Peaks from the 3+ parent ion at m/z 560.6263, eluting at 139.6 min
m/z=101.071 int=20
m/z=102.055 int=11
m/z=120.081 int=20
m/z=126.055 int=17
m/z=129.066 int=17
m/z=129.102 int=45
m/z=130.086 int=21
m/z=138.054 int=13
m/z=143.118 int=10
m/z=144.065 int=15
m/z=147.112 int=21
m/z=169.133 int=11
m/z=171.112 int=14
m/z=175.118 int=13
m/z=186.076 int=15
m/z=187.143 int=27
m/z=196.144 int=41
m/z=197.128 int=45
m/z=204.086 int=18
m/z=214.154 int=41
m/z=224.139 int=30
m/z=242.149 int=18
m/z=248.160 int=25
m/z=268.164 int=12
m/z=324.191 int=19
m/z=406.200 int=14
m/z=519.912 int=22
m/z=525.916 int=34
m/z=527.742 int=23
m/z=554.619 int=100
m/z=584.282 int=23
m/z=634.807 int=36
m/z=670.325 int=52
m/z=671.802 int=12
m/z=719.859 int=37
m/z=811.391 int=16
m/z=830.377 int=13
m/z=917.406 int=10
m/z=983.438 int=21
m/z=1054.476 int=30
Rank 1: QLVATLAGDDRYETK - secure
Modifications: none; Molecular formula: C72H118N20O26; Theoretical neutral mass: 1678.8526 Da; Explained intensity: 65%; Bonds covered: 9 of 14; Observed mass: 1678.857 Da; Order not fixed by the main ion series: Q1-L2, G8-D9, D10-E13
What each peak is: {"554.619": "p-18^3", "670.325": "y12^2", "129.102": "y1-18", "214.154": "a2", "719.859": "y13^2", "634.807": "y11^2", "1054.476": "y9", "224.139": "b2-18", "248.160": "y2", "527.742": "y9^2", "584.282": "y10^2", "983.438": "y8", "147.112": "y1", "130.086": "y1-17", "101.071": "a1", "324.191": "b3-17", "242.149": "b2", "129.066": "int. AG", "811.391": "y6", "171.112": "int. VA", "406.200": "y6^2", "102.055": "immonium E", "143.118": "int. VA-28"}

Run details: Organism: Brugia malayi. Conditions of this sample: material: whole worms; time: adult male; treatment: PNGase F deglycosylation in 18O water; extract: total tryptic peptides (no enrichment). Digestion of the proteins employed trypsin. Instrument used: Q Exactive.